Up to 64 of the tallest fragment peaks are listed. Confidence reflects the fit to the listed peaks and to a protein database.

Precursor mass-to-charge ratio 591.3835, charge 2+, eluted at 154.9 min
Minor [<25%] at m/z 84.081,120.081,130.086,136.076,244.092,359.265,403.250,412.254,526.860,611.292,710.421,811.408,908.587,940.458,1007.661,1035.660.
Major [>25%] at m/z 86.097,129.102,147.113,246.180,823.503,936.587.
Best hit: ERLPLTLLVK (prob. 0.99)
Modifications: none | Chemical formula: C55H100N14O14 | Calculated mass: 1180.7543 Da | Intensity explained: 88% | Backbone bonds with an ion: 5 of 9 | Species: Pseudomonas putida | Precursor neutral mass: 1180.752 Da | Residues whose order the peaks leave open: R2-T6
Assigned peaks:
immonium K-NH3 84.081
immonium L/I 86.097
y_1-H2O 129.102
y_1-NH3 130.086
y_1 147.113
y_2 246.180
y_3 359.265
b_7-H2O^2 403.250
b_7^2 412.254
y_9^2 526.860
b_6 710.421
b_7 823.503
a_8 908.587
b_8 936.587
a_9 1007.661
b_9 1035.660

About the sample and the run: The specimen is from Pseudomonas putida KT2440. Conditions of this sample: strain: PaW85 (KT2440 isogenic); material: whole cells; genotype: wild type; medium: M9 glucose + casamino acids; time: mid-log phase. The protease used was trypsin. Recorded on LTQ Orbitrap XL.